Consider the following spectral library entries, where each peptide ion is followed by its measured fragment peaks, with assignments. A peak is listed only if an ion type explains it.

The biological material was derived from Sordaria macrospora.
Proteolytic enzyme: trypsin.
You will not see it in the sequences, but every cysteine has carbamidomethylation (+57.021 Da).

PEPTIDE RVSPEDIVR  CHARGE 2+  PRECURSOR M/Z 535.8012
* [86.097, 14] <imm(L/I)>
* [112.087, 6] <imm(R-NH3)>
* [157.108, 10] <y1-H2O>
* [158.092, 9] <y1-NH3>
* [175.119, 56] <y1>
* [239.148, 2] <b2-NH3>
* [256.177, 2] <b2>
* [257.161, 10] <y2-NH3>
* [274.187, 2] <y2>
* [284.160, 1] <internal VSP>
* [343.208, 5] <b3>
* [364.705, 1] <y6++>
* [387.271, 70] <y3>
* [502.300, 9] <y4>
* [526.795, 5] <parent-H2O++>
* [527.287, 49] <parent-NH3++>
* [569.302, 12] <b5>
* [667.301, 13] <b6-NH3>
* [684.331, 100] <b6>
* [728.390, 9] <y6>
* [797.412, 32] <b7>
* [815.428, 20] <y7>
* [868.493, 14] <a8>
* [896.483, 20] <b8>
* [914.495, 22] <y8>
Estimated probability: 99%

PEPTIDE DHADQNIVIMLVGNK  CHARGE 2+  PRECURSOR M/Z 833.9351
* [129.103, 19] <y1-H2O>
* [147.113, 9] <y1>
* [225.098, 14] <a2>
* [253.094, 100] <b2>
* [261.156, 11] <y2>
* [306.118, 9] <b3-H2O>
* [318.178, 44] <y3>
* [324.130, 38] <b3>
* [417.246, 27] <y4>
* [439.158, 20] <b4>
* [447.210, 7] <b8++>
* [503.752, 12] <b9++>
* [530.330, 18] <y5>
* [567.217, 12] <b5>
* [661.371, 27] <y6>
* [681.260, 20] <b6>
* [774.454, 27] <y7>
* [776.415, 8] <y14++>
* [777.321, 6] <b7-NH3>
* [794.342, 32] <b7>
* [873.521, 31] <y8>
* [876.384, 7] <b8-NH3>
* [893.410, 34] <b8>
* [986.611, 10] <y9>
* [1006.496, 33] <b9>
* [1100.654, 19] <y10>
* [1137.538, 28] <b10>
* [1211.676, 7] <y11-NH3>
* [1228.714, 13] <y11>
* [1250.624, 21] <b11>
* [1343.733, 29] <y12>
* [1349.695, 8] <b12>
* [1414.769, 36] <y13>
Estimated probability: 99%

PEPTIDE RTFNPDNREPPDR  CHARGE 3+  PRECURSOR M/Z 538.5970
* [112.087, 3] <imm(R-NH3)>
* [157.108, 4] <y1-H2O>
* [158.092, 5] <y1-NH3>
* [175.119, 49] <y1>
* [387.200, 3] <y3>
* [400.194, 5] <internal NRE>
* [433.709, 8] <y7-NH3++>
* [442.223, 75] <y7++>
* [484.250, 28] <y4>
* [519.267, 15] <b4>
* [565.769, 6] <b9++>
* [613.296, 5] <y5>
* [678.817, 8] <y11++>
* [709.330, 16] <internal PDNREP>
* [714.321, 11] <b6-NH3>
* [720.339, 19] <b12++>
* [720.831, 6] <y12-NH3++>
* [729.344, 8] <y12++>
* [731.351, 100] <b6>
Estimated probability: 99%